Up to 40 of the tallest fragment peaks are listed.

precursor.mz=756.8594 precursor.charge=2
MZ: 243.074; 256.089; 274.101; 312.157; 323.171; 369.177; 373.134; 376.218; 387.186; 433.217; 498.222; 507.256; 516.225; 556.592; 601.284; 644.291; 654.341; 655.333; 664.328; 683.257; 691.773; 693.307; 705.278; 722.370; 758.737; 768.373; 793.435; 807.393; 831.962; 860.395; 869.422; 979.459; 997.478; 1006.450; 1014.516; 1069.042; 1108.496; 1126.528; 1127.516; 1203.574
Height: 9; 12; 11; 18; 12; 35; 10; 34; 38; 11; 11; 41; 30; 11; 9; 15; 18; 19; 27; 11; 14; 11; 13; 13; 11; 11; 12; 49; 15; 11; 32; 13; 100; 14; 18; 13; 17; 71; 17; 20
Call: DASLEQTNFMTQK, 99%
PTMs: none; Precursor error: +7.7 ppm; Matched intensity: 59%; Bonds covered: 8 of 12; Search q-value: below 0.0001; Residues the ladder does not order: D1-S3, T11-K13
Fragment ions: 256.09 = b3-H2O; 274.10 = b3; 369.18 = b4-H2O; 376.22 = y3; 387.19 = b4; 498.22 = b5-H2O; 507.26 = y4; 516.23 = b5; 644.29 = b6; 654.34 = y5; 768.37 = y6; 869.42 = y7; 979.46 = y8-H2O; 997.48 = y8; 1006.45 = b9; 1108.50 = y9-H2O; 1126.53 = y9

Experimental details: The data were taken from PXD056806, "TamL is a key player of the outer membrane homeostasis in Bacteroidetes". The origin of the sample is Flavobacterium johnsoniae. Experimental condition: medium: CYE medium. The digesting enzyme was trypsin. The mass spectrometer used for acquisition was timsTOF Pro.